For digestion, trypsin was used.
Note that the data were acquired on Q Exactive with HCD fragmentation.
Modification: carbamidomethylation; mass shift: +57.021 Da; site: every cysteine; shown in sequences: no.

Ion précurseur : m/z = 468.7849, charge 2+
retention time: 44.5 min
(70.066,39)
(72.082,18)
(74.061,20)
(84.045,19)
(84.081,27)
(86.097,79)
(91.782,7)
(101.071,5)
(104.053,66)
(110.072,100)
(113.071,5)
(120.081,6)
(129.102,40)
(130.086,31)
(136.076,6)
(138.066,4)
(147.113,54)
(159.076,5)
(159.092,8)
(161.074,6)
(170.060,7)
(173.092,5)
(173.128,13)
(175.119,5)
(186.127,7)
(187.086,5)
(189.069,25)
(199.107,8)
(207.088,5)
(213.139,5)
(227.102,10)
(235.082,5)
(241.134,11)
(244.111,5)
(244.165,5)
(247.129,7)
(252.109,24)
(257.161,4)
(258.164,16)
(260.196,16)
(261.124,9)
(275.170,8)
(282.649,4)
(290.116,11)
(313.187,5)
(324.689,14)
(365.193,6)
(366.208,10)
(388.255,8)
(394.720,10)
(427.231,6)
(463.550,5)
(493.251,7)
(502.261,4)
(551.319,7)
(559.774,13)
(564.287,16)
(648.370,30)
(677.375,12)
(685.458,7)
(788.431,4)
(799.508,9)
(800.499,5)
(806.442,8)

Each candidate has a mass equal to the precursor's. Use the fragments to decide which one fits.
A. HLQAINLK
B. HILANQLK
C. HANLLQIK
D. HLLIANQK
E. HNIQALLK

Option E: HNIQALLK.

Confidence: confident
Fragment assignments:
  84.045 immonium Q-NH3
  84.081 immonium K-NH3
  86.097 immonium L/I
  101.071 immonium Q
  110.072 immonium H
  129.102 y1-H2O
  130.086 y1-NH3
  147.113 y1
  235.082 b2-NH3
  247.129 b4²⁺
  252.109 b2
  260.196 y2
  282.649 b5²⁺
  313.187 internal-IQA
  365.193 b3
  427.231 internal-NIQA
  493.251 b4
  564.287 b5
  677.375 b6
  685.458 y6
  799.508 y7
Further peaks fit a co-eluting peptide: MGTPYLQK (2+), giving b2 189.069, y2 275.170, b3 290.116, y3 388.255, y4 551.319, y5 648.370, y7 806.442